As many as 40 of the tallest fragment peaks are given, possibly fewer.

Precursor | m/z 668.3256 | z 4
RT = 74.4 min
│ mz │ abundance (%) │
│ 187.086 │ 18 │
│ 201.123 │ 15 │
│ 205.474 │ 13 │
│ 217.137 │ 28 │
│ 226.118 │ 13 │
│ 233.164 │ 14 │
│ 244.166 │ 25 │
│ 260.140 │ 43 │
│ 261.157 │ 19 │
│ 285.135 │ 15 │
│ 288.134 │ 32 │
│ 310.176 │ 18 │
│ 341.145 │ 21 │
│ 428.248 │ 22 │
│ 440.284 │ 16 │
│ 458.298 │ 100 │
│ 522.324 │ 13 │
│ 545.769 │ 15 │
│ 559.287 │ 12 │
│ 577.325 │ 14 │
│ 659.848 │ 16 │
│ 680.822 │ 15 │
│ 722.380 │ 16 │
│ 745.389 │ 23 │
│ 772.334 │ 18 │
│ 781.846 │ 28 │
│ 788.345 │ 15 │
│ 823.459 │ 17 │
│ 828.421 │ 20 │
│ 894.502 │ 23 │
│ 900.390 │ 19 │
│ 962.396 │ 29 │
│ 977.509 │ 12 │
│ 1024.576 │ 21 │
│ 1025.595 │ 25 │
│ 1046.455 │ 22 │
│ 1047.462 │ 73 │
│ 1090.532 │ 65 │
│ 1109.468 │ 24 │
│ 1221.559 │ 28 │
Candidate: LGATIEHISVSPAGDLFC[+71.0371]TSHSDNK
Estimated probability: 0.90
PTMs: propionamide on C18
Formula: C114H180N32O40S
Monoisotopic mass: 2669.2755 Da
Bond coverage: 6 of 24
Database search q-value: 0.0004
Source protein: WD repeat-containing protein 75 (WDR75, Q8IWA0)
Precursor neutral mass: 2669.273 Da
Marked peaks:
  962.40 y8
  781.85 y14^2
  1109.47 y9
  261.16 y2
  722.38 b7
  788.35 y7

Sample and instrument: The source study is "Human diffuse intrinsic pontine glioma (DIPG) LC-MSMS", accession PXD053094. Material from Homo sapiens was analysed. Recorded for this sample: material: anti-Flag immunoprecipitate from whole-cell lysate; extract: Flag affinity pull-down, SDS-PAGE gel bands. Proteins were digested with trypsin. Measured on Q Exactive HF (HCD).